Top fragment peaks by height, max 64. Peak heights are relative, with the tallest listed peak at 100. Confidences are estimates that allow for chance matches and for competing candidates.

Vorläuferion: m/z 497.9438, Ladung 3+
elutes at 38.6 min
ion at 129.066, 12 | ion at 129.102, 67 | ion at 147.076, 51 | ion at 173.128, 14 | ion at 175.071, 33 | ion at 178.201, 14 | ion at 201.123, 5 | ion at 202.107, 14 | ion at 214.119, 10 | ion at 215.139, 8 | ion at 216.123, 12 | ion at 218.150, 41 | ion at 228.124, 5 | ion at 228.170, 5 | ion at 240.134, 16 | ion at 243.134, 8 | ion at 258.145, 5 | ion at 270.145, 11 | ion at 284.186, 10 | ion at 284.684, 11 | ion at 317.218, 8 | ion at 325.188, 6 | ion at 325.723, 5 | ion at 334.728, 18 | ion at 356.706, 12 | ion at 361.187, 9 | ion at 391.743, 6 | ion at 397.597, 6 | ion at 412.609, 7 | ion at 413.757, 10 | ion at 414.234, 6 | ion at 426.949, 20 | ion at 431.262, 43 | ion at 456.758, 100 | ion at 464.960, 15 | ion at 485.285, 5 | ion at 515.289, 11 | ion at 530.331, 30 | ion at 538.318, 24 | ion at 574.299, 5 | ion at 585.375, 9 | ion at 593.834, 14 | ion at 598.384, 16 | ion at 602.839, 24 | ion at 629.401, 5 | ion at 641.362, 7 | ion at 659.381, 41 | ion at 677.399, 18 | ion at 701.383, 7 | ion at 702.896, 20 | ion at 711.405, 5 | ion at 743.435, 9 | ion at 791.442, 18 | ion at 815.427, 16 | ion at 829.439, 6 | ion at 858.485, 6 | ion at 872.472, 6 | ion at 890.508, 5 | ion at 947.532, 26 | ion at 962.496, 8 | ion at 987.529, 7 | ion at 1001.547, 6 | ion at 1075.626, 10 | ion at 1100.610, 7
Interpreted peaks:
- y2, 218.150
- y3, 317.218
- y4, 431.262
- y5, 530.331
- y6, 677.399
- y7, 791.442
- y8, 890.508
- y9, 947.532
- y10, 1075.626
- y10 2+, 538.318
- y11 2+, 602.839
- y12 2+, 659.381
- y13 2+, 702.896
- b2, 175.071
- b7, 701.383
- b8, 815.427
- b9, 962.496
- y2-NH3, 201.123
- y4-NH3, 414.234
- y11-H2O 2+, 593.834
- b3-H2O, 270.145
- a2, 147.076
- int(VN), 214.119
- int(IE-CO), 215.139
- int(VK), 228.170
- int(EK-H2O), 240.134
- int(IE), 243.134
- int(EK), 258.145
- int(VNF), 361.187
Hits: {"SSIEKGVNFVNVKA": "99%"}
Modified residues: none; Calculated monoisotopic mass: 1490.8093 Da; Error: +0.2 ppm; Cleavages seen: 12 of 13; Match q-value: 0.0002; From protein: Malate dehydrogenase (LOC112280991, A0A2K1KPB8); Measured neutral mass: 1490.810 Da; Order taken from the database: K13-A14

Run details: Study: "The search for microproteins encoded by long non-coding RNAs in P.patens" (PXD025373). This sample is of Physcomitrium patens origin. Peptidomic mass spectrometry of the moss Physcomitrella patens was used to validate translation of small open reading frames predicted in long non-coding RNAs. Endogenous peptide extraction as described previously; LC-MS/MS on a Q Exactive HF. The peptides under study were measured in the absence of a protease digestion step. Measured on Q Exactive HF (HCD).